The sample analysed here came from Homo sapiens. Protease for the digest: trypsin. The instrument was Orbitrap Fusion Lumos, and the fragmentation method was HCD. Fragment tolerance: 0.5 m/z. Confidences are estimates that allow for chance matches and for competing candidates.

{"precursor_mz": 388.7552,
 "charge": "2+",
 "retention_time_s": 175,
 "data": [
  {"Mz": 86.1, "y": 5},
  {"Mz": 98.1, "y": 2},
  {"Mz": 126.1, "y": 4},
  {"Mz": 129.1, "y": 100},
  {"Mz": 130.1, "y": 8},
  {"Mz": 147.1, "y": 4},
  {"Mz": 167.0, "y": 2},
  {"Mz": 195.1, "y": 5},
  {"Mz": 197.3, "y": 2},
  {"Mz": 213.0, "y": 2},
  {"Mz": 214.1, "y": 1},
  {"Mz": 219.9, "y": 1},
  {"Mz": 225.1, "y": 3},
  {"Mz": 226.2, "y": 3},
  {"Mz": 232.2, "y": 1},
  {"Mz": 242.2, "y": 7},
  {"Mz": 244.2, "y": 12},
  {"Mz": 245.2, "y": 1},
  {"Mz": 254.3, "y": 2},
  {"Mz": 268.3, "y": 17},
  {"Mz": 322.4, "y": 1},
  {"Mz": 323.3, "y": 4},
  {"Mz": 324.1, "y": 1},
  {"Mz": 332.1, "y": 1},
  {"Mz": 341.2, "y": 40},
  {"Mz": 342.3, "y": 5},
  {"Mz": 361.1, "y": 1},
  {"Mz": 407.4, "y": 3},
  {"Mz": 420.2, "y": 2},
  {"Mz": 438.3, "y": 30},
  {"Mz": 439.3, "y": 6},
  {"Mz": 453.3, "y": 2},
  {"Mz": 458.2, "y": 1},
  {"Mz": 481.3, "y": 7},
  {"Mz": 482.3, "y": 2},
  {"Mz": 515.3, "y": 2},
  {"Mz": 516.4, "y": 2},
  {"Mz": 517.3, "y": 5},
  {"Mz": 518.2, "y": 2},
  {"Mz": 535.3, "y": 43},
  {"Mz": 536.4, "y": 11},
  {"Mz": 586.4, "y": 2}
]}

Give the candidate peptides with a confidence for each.
LKPPPPK (0.99)

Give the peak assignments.
129.1 [y1-H2O] | 147.1 [y1] | 225.1 [b2-NH3] | 242.2 [b2] | 244.2 [y2] | 268.3 [y5^2+] | 323.3 [y3-H2O] | 341.2 [y3] | 438.3 [y4] | 439.3 [y4 13C] | 516.4 [b5-NH3] | 517.3 [y5-H2O] | 518.2 [y5-H2O 13C] | 535.3 [y5] | 536.4 [y5 13C]

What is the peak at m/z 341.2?
m/z 341.2 represents y3, namely the last 3 residues (PPK), charge 1+.

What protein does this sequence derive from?
Titin (TTN, Q8WZ42), residues 10759 to 10765.

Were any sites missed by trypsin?
Missed cleavages: none.